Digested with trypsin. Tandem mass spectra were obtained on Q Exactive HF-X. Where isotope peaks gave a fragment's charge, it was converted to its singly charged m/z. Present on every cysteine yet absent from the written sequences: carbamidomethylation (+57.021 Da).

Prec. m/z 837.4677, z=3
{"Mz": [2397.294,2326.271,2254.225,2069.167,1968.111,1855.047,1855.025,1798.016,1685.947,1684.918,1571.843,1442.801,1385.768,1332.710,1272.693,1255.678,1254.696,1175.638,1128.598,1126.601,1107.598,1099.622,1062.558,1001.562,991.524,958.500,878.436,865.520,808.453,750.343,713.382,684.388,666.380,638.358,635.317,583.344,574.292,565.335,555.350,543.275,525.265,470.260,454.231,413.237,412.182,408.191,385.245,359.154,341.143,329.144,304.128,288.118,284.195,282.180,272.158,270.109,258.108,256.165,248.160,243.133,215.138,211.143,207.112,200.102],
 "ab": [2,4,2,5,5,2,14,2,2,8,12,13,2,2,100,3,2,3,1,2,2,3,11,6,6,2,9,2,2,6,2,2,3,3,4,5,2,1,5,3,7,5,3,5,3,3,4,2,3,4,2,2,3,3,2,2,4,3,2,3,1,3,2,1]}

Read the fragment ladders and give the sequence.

Precursor at m/z 837.4677 and 3+, hence neutral mass 2509.381 Da.

The y series goes from the C-terminus, and its starting value is water plus a proton (19.018):
y2 248.160: +229.142 = possibly K + T (order not shown)
y3 408.191: +160.031 = C(+57.02)
y5 635.317: +227.126 = possibly A + R, or L/I + N, or Q + V (order not shown)
y6 750.343: +115.026 = D
y7 878.436: +128.093 = K
y8 991.524: +113.088 = L/I
y9 1062.558: +71.034 = A
y10 1175.638: +113.080 = L/I
y11 1272.693: +97.055 = P
y12 1385.768: +113.075 = L/I
y13 1442.801: +57.033 = G
y14 1571.843: +129.042 = E
y15 1684.918: +113.075 = L/I
y16 1798.016: +113.098 = L/I
y17 1855.025: +57.009 = G
y18 1968.111: +113.086 = L/I
y19 2069.167: +101.056 = T
y ion 2326.271: +257.104 = possibly A + W, or E + Q (order not shown)
y ion 2397.294: +71.023 = A
Subtracting the last y ion from MH+: 113.09 = L/I

The b ladder begins at 1.007 (a proton) and is read from the N-terminus:
b ion 256.165: +255.158 = possibly R + V (order not shown)
b ion 543.275: +287.110 = possibly T + W (order not shown)
b ion 713.382: +170.107 = possibly A + V, or G + L/I (order not shown)

Joining the ladders at b 256.165 and y 2326.271: 71.04 = A
Joining the ladders at b 256.165 and y 2069.167: 186.06 = possibly W, or A + D, or E + G (order not shown)

What the steps support is LAA{186.06}TLGLLEGLPLALKD{227.126}C{229.142}; they leave the rest open. L = Leu or Ile.

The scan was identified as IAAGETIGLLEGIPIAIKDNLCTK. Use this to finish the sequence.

GE weighs 186.064, for the gap of 186.06.
NL weighs 227.127, for the gap of 227.126.
TK weighs 229.143, for the gap of 229.142.
Its calculated mass is 2509.383 Da, and the precursor gives 2509.381.

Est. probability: 99%
Peak assignments:
248.16: y2+ +TK
408.19: y3+ +C
635.32: y5+ +NL
750.34: y6+ +D
878.44: y7+ +K
991.52: y8+ +I
1062.56: y9+ +A
1175.64: y10+ +I
1272.69: y11+ +P
1385.77: y12+ +I
1442.80: y13+ +G
1571.84: y14+ +E
1684.92: y15+ +L
1798.02: y16+ +L
1855.03: y17+ +G
1968.11: y18+ +I
2069.17: y19+ +T
2326.27: y22+ +AGE
2397.29: y23+ +A
256.17: b3+ +IAA
543.28: b6+ +GET
713.38: b8+ +IG
1254.70: y11-H2O+
1255.68: y11-NH3+
684.39: y12-H2O++
525.27: b6-H2O+
638.36: b7-H2O+
808.45: b9-H2O+
1107.60: b12-H2O+
200.10: internal AAG
211.14: internal IP
215.14: internal TI
243.13: internal LE
258.11: internal AGE
270.11: internal GET-H2O
272.16: internal TIG
282.18: internal PIA
284.20: internal IGL
288.12: internal GET
329.14: internal AAGE
359.15: internal AGET
385.25: internal TIGL
413.24: internal GLLE